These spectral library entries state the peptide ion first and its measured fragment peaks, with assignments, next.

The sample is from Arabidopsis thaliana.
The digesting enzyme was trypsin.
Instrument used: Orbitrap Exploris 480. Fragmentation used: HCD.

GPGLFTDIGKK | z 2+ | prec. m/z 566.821
'120.081','33' (imm F)
'127.087','74' (a(2))
'129.067','5'
'129.102','100' (y(1)-H2O)
'130.086','25' (y(1)-NH3)
'131.118','5'
'136.076','51'
'141.066','5'
'141.102','12'
'143.118','20' (internal-GL-CO)
'147.113','39' (y(1))
'155.082','61' (b(2))
'157.133','4'
'159.076','6'
'169.098','10'
'171.113','13' (internal-GL)
'172.107','6'
'173.128','6'
'175.119','34'
'181.061','6'
'183.113','10'
'183.150','6'
'185.128','5'
'185.165','5'
'186.124','33' (internal-GK)
'187.072','12'
'187.107','5'
'187.143','5'
'189.066','7'
'195.089','5'
'197.128','7'
'198.088','20'
'199.180','7'
'201.087','5'
'201.124','40' (internal-DI-CO)
'204.134','23'
'209.093','4'
'211.143','5'
'212.103','92' (b(3))
'215.138','13'
'226.117','8'
'229.117','7' (internal-DI)
'233.129','6'
'242.150','5'
'262.121','6'
'268.165','8' (internal-PGL)
'269.160','6'
'274.311','4'
'275.208','14' (y(2))
'279.182','6'
'280.166','8'
'288.203','7'
'290.118','6'
'297.193','70' (a(4))
'325.188','22' (b(4))
'332.229','27' (y(3))
'357.170','4'
'364.151','11' (internal-FTD)
'389.186','10'
'414.273','7'
'427.238','4'
'431.241','10'
'444.258','12'
'445.316','31' (y(4))
'466.274','5'
'476.265','4'
'511.325','45'
'515.217','5'
'527.261','8'
'534.254','5'
'535.280','6'
'538.309','11' (y(10)++)
'549.306','18'
'550.319','5'
'560.343','12' (y(5))
'575.321','5'
'585.282','16'
'623.252','12'
'642.389','10'
'653.294','5'
'661.388','40' (y(6))
'684.377','4'
'710.363','9'
'727.375','6'
'728.360','11'
'790.446','9' (y(7)-H2O)
'801.422','6' (b(8))
'808.457','94' (y(7))
'823.390','6'
'842.516','7'
'861.460','6'
'921.535','14' (y(8))
'941.575','9'
'955.484','7'
'960.541','5' (y(9)-H2O)
'972.535','5'
'978.565','52' (y(9))
'998.602','14'
'1004.521','7'
'1158.663','5'
Confidence: secure, 99%

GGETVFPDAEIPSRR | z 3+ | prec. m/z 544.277
'120.081','100' (imm F)
'127.087','5'
'129.102','36'
'130.065','15'
'130.086','10'
'132.080','5'
'134.993','22'
'136.075','22'
'141.101','4'
'143.118','9'
'147.113','21'
'155.081','6'
'157.133','21'
'159.076','6'
'159.091','72'
'165.024','4'
'173.128','15'
'174.087','4'
'175.086','6'
'175.119','20' (y(1))
'183.113','5'
'183.149','20'
'185.128','20'
'185.164','5'
'187.088','5'
'187.144','4'
'197.128','4'
'199.070','5'
'200.139','7'
'201.123','19'
'204.134','10'
'207.112','4'
'211.143','7'
'215.138','5'
'216.098','4' (a(3))
'219.149','4'
'226.119','4'
'235.108','4'
'244.093','6' (b(3))
'244.166','20'
'249.123','7'
'272.170','6'
'298.141','4'
'314.696','4' (y(5)++)
'327.132','4' (b(4)-H2O)
'339.249','4'
'342.191','8'
'387.221','5'
'414.735','12' (y(7)++)
'431.224','4'
'450.231','4'
'466.310','4'
'482.236','13'
'497.286','5'
'498.280','7' (y(4)-NH3)
'514.311','14'
'515.310','15' (y(4))
'520.777','23' (y(9)++)
'530.306','5'
'535.779','5'
'579.281','4'
'585.348','40'
'594.311','27' (y(10)++)
'614.383','6'
'643.846','11' (y(11)++)
'644.341','11'
'664.373','5'
'676.340','12'
'682.387','4'
'683.388','6'
'684.366','4'
'692.377','8'
'693.387','17'
'694.377','13' (y(12)++)
'694.865','5'
'701.377','4'
'710.384','11'
'711.385','14'
'717.381','4'
'732.390','5'
'742.401','4'
'747.380','4'
'750.916','8'
'751.404','4'
'751.903','4'
'755.408','4'
'771.428','14'
'772.431','28'
'830.452','6'
'831.467','5'
'840.443','6'
'841.443','8'
'857.452','10'
'858.459','19'
'886.478','7'
'903.465','5'
'919.493','6'
'920.508','6'
'1364.680','5'
'1365.659','4'
Confidence: secure, 99%